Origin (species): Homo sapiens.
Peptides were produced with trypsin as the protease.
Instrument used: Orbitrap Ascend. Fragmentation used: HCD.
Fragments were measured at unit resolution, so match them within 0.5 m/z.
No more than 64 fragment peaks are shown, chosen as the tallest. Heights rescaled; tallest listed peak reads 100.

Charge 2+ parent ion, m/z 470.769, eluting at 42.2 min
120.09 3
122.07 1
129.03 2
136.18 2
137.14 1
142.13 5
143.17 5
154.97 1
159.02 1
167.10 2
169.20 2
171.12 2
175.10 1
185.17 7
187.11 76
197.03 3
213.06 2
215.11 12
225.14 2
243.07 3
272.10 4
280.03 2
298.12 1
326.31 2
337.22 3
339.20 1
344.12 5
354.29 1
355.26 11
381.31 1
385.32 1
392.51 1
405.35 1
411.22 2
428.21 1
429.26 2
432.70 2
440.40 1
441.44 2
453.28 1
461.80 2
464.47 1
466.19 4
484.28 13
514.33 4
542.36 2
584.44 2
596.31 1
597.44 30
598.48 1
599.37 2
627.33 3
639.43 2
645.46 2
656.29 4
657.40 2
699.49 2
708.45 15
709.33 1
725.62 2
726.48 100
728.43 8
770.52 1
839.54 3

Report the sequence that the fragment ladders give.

The neutral mass calculated from the precursor m/z 470.769 and charge 2+ is 939.523 Da.

Stepping through the y ions from the C-terminus, beginning from water plus a proton (19.018):
y? 185.17: +166.15 = an unread stretch
y? 355.26: +170.09 = a gap (could be A + V, or G + L/I, in either order)
y? 484.28: +129.02 = E
y? 597.44: +113.16 = L/I
y? 726.48: +129.04 = E
y? 839.54: +113.06 = L/I
Whole peptide (MH+) minus the last y ion: 100.99 = T

Start at 1.007 (a proton) and follow the b series from the N-terminus:
b2 215.11: +214.10 = a gap (could be D + V, or L/I + T, in either order)
b3 344.12: +129.01 = E

Partial sequence: TLELE[gap 170.09][gap 166.15]. L is written for L/I.

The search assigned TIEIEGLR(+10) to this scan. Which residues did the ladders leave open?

- GL: calculated 170.106, observed 170.09
- R(+10): calculated 166.109, observed 166.15
Calculated mass 939.526 Da; observed 939.523 Da.

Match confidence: near certain, 99%
Identified fragments: 167.10 [y1-H2O], 185.17 [y1], 187.11 [a2], 197.03 [b2-H2O], 215.11 [b2], 337.22 [y3-H2O], 344.12 [b3], 355.26 [y3], 461.80 [precursor-H2O++], 484.28 [y4], 597.44 [y5], 598.48 [y5 M+1], 708.45 [y6-H2O], 709.33 [y6-H2O M+1], 726.48 [y6], 728.43 [a7], 839.54 [y7]